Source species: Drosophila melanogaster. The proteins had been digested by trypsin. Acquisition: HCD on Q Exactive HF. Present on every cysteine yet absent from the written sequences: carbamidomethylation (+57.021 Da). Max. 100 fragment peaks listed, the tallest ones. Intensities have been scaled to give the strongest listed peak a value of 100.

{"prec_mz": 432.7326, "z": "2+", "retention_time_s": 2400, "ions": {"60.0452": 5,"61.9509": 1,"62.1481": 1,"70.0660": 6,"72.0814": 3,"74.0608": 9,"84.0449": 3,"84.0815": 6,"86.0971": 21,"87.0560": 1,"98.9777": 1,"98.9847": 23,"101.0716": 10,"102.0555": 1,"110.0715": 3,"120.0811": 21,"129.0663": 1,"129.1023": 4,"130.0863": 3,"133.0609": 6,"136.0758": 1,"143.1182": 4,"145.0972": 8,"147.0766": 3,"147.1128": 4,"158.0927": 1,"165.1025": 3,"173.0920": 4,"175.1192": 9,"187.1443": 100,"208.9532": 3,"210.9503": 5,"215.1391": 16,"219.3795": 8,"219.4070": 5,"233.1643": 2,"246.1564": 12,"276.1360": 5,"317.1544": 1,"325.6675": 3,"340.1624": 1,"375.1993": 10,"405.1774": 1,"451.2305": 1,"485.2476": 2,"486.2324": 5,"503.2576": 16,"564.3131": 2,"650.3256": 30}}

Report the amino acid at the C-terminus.
R = arginine.

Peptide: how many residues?
A total of 7 residues.

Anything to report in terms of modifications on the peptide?
No modifications to list.

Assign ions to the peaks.
175.12 y1+ +R; 246.16 y2+ +A; 375.20 y3+ +E; 503.26 y4+ +Q; 650.33 y5+ +F; 325.67 y5++; 215.14 b2+ +TL; 158.09 y1-NH3+; 485.25 y4-H2O+; 486.23 y4-NH3+; 317.15 y5-NH3++; 74.06 a1+; 187.14 a2+; 276.14 int(FQ); 405.18 int(FQE); 84.04 imm E-H2O; 86.10 imm L/I; 101.07 imm Q; 102.06 imm E; 120.08 imm F

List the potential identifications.
TLFQEAR
Conf.: 99%

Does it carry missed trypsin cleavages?
Zero.

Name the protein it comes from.
Chorion peroxidase (Pxt, Q9VEG6), residues 500 to 506 (not unique: other genes encoding it, 3).

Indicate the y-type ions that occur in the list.
y1, y2, y3, y4 and y5.

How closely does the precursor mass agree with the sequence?
m/z calculated: 432.7323. Resulting error: +0.6 ppm.